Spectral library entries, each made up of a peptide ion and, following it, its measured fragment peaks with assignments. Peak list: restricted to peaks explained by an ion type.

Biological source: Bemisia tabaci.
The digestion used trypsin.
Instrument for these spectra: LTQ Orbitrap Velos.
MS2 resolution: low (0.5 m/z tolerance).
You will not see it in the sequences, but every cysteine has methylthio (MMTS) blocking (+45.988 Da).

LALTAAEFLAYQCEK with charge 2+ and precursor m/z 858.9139
787.23[1.00] y6
716.27[0.88] y5
652.33[0.49] b7-H2O
1001.45[0.47] b10
1247.39[0.41] y10
930.49[0.35] b9
1176.35[0.33] y9
1047.41[0.33] y8
912.53[0.30] b9-H2O
900.34[0.29] y7
817.45[0.27] b8
553.16[0.21] y4
1164.47[0.21] b11
1292.53[0.20] b12
1318.50[0.14] y11
983.46[0.14] b10-H2O
1570.55[0.13] b14
Posterior probability: 0.90

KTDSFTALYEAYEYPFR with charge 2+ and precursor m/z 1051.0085
1237.42[1.00] y9
1074.35[0.73] y8
1041.53[0.65] prec-H2O²⁺
945.30[0.61] y7
1238.38[0.55] y9 isotope
1350.51[0.52] y10
864.29[0.49] b8
1522.49[0.34] y12
1351.42[0.34] y10 isotope
1421.51[0.33] y11
1027.49[0.30] b9
1523.56[0.27] y12 isotope
711.43[0.24] y11²⁺
1075.29[0.24] y8 isotope
874.37[0.22] y6
1390.47[0.21] b12
1756.66[0.21] y14
1422.52[0.19] y11 isotope
1156.44[0.17] b10
1682.55[0.17] b14
Posterior probability: 0.90

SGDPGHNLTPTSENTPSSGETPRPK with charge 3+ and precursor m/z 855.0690
768.95[1.00] y22³⁺
1055.41[0.32] y10
763.14[0.29] y22-NH3³⁺ or y22-H2O³⁺
843.12[0.28] y16²⁺
528.38[0.15] y10²⁺
1056.38[0.14] y10 isotope
879.34[0.13] b9
893.55[0.09] y17²⁺
717.57[0.08] y20³⁺
1006.94[0.07] y19²⁺
950.08[0.06] y18²⁺
784.50[0.05] y7
871.44[0.05] y8
1508.50[0.04] b15
727.38[0.04] y6
598.42[0.04] y5
880.37[0.03] b9 isotope
1156.57[0.03] y11
778.33[0.03] b8
704.48[0.03] b14²⁺
872.41[0.03] y8 isotope
497.39[0.03] y4
1075.50[0.03] y20²⁺
861.44[0.03] b9-H2O
Posterior probability: 0.99

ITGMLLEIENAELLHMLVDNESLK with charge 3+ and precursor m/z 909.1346
1105.67[1.00] y19²⁺
1049.12[0.96] y18²⁺
1162.21[0.54] y20²⁺
984.63[0.49] y17²⁺
1256.51[0.40] y22²⁺
928.21[0.31] y16²⁺
863.74[0.23] y15²⁺
1306.86[0.12] y23²⁺
1040.50[0.11] y18-NH3²⁺ or y18-H2O²⁺
871.52[0.09] b8
1227.77[0.07] y21²⁺
516.38[0.07] b5
590.36[0.07] y5
706.63[0.06] y12²⁺
758.46[0.06] b7
804.42[0.05] y7
961.59[0.05] b17²⁺
917.47[0.04] y8
740.43[0.04] b7-H2O
839.65[0.04] b15²⁺
1000.46[0.04] b9
629.38[0.04] b6
498.31[0.04] b5-H2O
Posterior probability: 0.90

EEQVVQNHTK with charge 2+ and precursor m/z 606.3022
597.42[1.00] prec-H2O²⁺
726.35[0.15] y6
468.49[0.12] y8-H2O²⁺
627.28[0.08] y5
825.42[0.06] y7
477.43[0.05] y8²⁺
499.29[0.04] y4
727.33[0.04] y6 isotope
387.31[0.03] b3
585.21[0.02] b5
541.90[0.02] y9²⁺
826.39[0.02] y7 isotope
486.28[0.02] b4
610.27[0.02] y5-NH3
567.25[0.02] b5-H2O
628.28[0.02] y5 isotope
Posterior probability: 0.99

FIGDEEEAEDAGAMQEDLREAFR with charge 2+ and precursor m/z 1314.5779
1098.64[1.00] y19²⁺
747.49[0.83] y13²⁺
1493.57[0.70] y13
791.46[0.51] y6
1494.50[0.48] y13 isotope
1089.43[0.46] y19-H2O²⁺
905.05[0.26] y16²⁺
1135.37[0.22] b10
969.61[0.16] y17²⁺
1033.76[0.11] y18²⁺
906.34[0.11] y7
792.45[0.10] y6 isotope
774.49[0.09] y6-NH3
804.96[0.07] y14²⁺
1837.54[0.07] b17
1590.58[0.07] y14-H2O
1156.09[0.06] y20²⁺
873.36[0.06] b8-H2O
1838.54[0.06] b17 isotope
889.38[0.05] y7-NH3
1020.34[0.05] b9
1422.48[0.05] y12
Posterior probability: 0.99